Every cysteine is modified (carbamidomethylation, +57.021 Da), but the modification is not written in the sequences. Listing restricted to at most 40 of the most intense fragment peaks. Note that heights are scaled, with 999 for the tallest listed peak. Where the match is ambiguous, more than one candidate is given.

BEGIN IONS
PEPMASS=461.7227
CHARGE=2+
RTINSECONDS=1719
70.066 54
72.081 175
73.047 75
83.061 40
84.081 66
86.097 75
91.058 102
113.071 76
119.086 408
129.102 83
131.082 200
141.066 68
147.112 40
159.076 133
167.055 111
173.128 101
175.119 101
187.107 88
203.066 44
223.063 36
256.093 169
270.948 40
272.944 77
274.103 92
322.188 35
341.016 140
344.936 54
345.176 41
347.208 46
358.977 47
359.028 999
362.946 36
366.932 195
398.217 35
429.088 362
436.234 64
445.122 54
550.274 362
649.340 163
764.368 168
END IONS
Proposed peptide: ASDVNNFR
Estimated probability: 99%
Other possibilities: none
Calculated monoisotopic mass: 921.4304 Da | Explained intensity: 33% | Backbone bonds with an ion: 6 of 7 | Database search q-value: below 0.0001 | Species: Bacillus atrophaeus | Observed mass: 921.431 Da | Residues the ladder does not order: A1-S2
Peak labels:
550.27: y4
131.08: a2
72.08: imm(V)
256.09: b3-H2O
764.37: y6
649.34: y5
159.08: b2
175.12: y1
274.10: b3
141.07: b2-H2O
436.23: y3
322.19: y2

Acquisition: This sample is of Bacillus atrophaeus ATCC 9372 origin. The sample: strain: ATCC 9372; material: spores; extract: SDS-PAGE single band, trypsin digest. Proteins were subjected to digestion with trypsin. Which instrument? Q Exactive HF.